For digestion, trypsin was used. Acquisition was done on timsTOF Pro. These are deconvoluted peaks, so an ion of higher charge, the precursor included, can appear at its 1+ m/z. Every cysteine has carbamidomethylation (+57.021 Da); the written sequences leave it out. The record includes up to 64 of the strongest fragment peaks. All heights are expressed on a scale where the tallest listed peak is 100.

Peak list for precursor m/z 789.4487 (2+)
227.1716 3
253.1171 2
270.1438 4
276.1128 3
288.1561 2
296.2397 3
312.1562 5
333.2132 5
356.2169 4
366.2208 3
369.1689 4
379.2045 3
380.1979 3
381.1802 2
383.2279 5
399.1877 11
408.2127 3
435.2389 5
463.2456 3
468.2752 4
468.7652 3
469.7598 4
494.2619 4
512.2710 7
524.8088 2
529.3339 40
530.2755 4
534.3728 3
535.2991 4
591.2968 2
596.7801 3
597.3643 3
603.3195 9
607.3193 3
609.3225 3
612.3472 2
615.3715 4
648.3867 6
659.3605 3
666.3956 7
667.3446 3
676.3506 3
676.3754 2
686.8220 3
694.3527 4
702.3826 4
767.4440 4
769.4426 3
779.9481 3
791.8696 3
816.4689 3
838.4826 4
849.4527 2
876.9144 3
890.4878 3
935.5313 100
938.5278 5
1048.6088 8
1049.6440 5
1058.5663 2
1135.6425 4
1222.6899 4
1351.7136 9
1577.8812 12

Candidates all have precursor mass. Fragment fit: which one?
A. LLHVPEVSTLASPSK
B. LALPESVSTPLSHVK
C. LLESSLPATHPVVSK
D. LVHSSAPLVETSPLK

Best fit: C

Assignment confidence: very strong, 99%
Ion assignments: 333.21 is y3, 529.33 is y5, 666.40 is y6, 767.44 is y7, 838.48 is y8, 935.53 is y9, 468.28 is y9++, 1048.61 is y10, 524.81 is y10++, 1135.64 is y11, 1222.69 is y12, 1351.71 is y13, 676.38 is y13++, 227.17 is b2, 356.22 is b3, 530.28 is b5, 648.39 is y6-H2O, 603.32 is y12-NH3++, 512.27 is b5-H2O, 1577.88 is prec, 270.14 is int PAT, 288.16 is int SSL, 383.23 is int LPAT